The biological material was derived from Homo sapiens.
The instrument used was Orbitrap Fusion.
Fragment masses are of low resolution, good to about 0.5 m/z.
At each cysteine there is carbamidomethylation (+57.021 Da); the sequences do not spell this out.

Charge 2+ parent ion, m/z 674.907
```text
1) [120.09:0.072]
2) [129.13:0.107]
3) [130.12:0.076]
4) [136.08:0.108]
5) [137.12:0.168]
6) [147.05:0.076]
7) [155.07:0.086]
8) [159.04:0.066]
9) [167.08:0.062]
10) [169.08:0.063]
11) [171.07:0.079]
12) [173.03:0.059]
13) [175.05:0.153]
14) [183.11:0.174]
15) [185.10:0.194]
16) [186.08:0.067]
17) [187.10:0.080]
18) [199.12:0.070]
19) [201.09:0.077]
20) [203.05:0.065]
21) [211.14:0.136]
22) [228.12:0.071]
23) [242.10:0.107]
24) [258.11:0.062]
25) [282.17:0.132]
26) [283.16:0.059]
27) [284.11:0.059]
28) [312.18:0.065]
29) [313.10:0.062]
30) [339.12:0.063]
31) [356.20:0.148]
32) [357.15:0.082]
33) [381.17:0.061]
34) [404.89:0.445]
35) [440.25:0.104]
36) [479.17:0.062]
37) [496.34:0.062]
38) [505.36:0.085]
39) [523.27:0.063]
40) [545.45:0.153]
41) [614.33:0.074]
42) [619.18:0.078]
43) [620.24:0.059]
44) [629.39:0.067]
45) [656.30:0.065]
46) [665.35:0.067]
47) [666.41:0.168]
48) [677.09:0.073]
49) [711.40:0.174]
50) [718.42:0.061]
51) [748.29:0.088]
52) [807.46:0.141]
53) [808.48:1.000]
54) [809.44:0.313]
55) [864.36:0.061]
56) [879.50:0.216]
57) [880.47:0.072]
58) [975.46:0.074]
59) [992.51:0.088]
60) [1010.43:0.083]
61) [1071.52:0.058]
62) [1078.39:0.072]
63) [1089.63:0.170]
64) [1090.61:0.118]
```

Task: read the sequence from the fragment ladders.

Taking the precursor at m/z 674.907 with its charge of 2+, we get a neutral mass of 1347.799 Da.

For the y series, read from the C-terminus and start from water plus a proton (19.018):
y ion 185.10: +166.08 = a stretch of undetermined residues
y ion 284.11: +99.01 = V
y ion 381.17: +97.06 = P
y ion 614.33: +233.16 = a stretch of undetermined residues
y ion 711.40: +97.07 = P
y ion 808.48: +97.08 = P
y ion 879.50: +71.02 = A
y ion 992.51: +113.01 = L/I
y ion 1089.63: +97.12 = P
The last y ion falls 259.18 short of MH+, which corresponds to a gap that could be C(+57.02) + V, or K/Q + M

With a proton (1.007) as the starting point, the b ladder from the N-terminus reads:
b2 159.04: +158.03 = a gap that could be A + S, or G + T
b4 357.15: +198.11 = a gap that could be P + T, or V + V

b 159.04 plus y 1089.63 differs from the neutral mass plus two protons by 101.14 = T

Result: [158.03 Da]TPLAPP[233.16 Da]PV[166.08 Da], incomplete where a mass is shown. Leu and Ile weigh the same, so both are written L.

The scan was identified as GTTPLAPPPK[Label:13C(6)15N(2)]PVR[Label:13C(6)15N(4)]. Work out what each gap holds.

158.03 = GT (calculated 158.069)
233.16 = PK[Label:13C(6)15N(2)] (calculated 233.162)
166.08 = R[Label:13C(6)15N(4)] (calculated 166.109)
Whole peptide: calculated 1347.799 Da, measured 1347.799.

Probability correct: 0.99
Labelled peaks:
808.48: y7+
404.89: y7++
809.44: y7+ iso1
879.50: y8+
185.10: y1+
711.40: y6+
1089.63: y10+
545.45: y10++
356.20: y6++
1090.61: y10+ iso1
242.10: b3-H2O+
440.25: y8++
992.51: y9+
357.15: b4+
614.33: y5+
880.47: y8+ iso1
159.04: b2+
523.27: b6-H2O+
339.12: b4-H2O+
167.08: y1-H2O+
381.17: y3+
284.11: y2+